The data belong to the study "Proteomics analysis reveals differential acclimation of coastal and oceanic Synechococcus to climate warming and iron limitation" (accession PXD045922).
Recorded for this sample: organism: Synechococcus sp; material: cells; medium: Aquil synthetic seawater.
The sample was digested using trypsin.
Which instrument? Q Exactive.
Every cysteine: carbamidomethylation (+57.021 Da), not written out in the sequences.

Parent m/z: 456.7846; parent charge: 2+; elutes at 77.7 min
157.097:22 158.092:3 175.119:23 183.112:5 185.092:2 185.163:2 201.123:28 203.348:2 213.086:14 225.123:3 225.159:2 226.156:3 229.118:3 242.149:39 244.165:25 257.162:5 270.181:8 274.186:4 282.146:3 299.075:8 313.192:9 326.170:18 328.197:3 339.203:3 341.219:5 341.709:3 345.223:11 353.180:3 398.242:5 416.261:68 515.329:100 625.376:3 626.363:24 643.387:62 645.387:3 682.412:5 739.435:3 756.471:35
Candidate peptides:
1. GVLQVAAVR 99%
Formula: C40H73N13O11
Theoretical neutral mass: 911.5553 Da
Precursor mass error: -0.7 ppm
Intensity explained: 73%
Cleavages seen: 7 of 8
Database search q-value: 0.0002
Order not fixed by the main ion series: G1-V2
Peak annotations:
175.119 y1 +R
274.186 y2 +V
345.223 y3 +A
416.261 y4 +A
515.329 y5 +V
643.387 y6 +Q
756.471 y7 +L
157.097 b2 +GV
270.181 b3 +L
398.242 b4 +Q
158.092 y1-17
257.162 y2-17
328.197 y3-17
626.363 y6-17
242.149 int LQ
341.219 int VLQ